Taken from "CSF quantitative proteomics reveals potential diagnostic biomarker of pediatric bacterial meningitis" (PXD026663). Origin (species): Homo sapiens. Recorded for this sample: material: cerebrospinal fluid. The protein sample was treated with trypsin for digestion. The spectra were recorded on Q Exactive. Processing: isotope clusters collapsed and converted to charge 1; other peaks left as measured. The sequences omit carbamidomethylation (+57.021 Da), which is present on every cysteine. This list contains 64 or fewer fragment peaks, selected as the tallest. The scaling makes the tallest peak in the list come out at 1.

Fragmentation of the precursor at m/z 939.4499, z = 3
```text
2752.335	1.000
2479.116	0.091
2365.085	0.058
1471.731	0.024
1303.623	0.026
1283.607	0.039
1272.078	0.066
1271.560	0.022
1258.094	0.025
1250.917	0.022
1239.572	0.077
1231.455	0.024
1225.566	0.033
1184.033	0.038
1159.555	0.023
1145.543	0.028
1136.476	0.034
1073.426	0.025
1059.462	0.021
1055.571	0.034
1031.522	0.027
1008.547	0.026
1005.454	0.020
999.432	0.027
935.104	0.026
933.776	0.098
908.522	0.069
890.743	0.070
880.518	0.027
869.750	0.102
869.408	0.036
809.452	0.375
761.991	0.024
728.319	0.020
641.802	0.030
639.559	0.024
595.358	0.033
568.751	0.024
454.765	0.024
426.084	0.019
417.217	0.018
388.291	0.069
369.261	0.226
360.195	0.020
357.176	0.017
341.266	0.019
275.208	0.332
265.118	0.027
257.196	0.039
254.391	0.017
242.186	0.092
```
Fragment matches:
275.21 → y2
388.29 → y3
1008.55 → y8
1145.54 → y9
641.80 → y10 2+
369.26 → b3
595.36 → b5
809.45 → b7
908.52 → b8
454.77 → b8 2+
1055.57 → b9
1271.56 → b21 2+
257.20 → y2-H2O
341.27 → a3
933.78 → parent-NH3 3+
Candidates:
- LVRPEVDVM(ox)CTAFHDNEETFLKK, carrying a sodium ion in place of a proton (+21.982 Da) at an undetermined site: toss-up
Observed mass: 2815.328 Da